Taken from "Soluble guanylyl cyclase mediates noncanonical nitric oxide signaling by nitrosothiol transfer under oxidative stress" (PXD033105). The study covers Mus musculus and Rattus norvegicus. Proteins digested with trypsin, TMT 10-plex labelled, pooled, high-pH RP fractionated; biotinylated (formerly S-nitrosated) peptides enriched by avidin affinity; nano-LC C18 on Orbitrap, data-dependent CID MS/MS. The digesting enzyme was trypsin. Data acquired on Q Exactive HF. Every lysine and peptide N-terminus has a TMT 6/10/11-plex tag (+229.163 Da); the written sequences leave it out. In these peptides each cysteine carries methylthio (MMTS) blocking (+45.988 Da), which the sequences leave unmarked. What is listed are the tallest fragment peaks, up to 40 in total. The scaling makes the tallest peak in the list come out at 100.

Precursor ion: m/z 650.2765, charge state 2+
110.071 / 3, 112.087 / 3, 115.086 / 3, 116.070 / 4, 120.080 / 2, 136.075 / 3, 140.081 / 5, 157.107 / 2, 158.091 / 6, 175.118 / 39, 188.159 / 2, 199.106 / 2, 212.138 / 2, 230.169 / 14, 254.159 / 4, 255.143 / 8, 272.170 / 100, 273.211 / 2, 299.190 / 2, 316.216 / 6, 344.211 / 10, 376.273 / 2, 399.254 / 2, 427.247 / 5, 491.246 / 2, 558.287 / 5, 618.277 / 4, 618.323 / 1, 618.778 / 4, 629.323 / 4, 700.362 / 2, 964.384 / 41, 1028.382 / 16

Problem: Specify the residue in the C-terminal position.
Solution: The residue is arginine (R).

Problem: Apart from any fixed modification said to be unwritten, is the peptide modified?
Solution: Yes. To be listed: oxidation on M2.

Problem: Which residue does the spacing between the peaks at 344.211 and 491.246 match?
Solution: Gap 147.035: methionine (M) with oxidation, residue mass 147.035.

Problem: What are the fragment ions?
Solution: y1 (175.118); y2 (272.170); b1 (344.211); b2 (491.246); b7 (1028.382); y1-H2O (157.107); y1-NH3 (158.091); y2-H2O (254.159); y2-NH3 (255.143); b2-CH4SO (427.247); b3-CH4SO (558.287); b4-CH4SO (629.323); b5-CH4SO (700.362); b7-CH4SO (964.384); a1 (316.216); precursor-CH4SO++ (618.277); imm R-NH3 (112.087); tag ion (230.169); precursor-CH4SO++ isotope (618.778)

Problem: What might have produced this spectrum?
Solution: NM[Oxidation]MAACDPR (highly likely, 90%); else NMM[Oxidation]AACDPR (less likely, 5%)
Localization is not certain.

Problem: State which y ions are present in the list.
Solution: y1 and y2.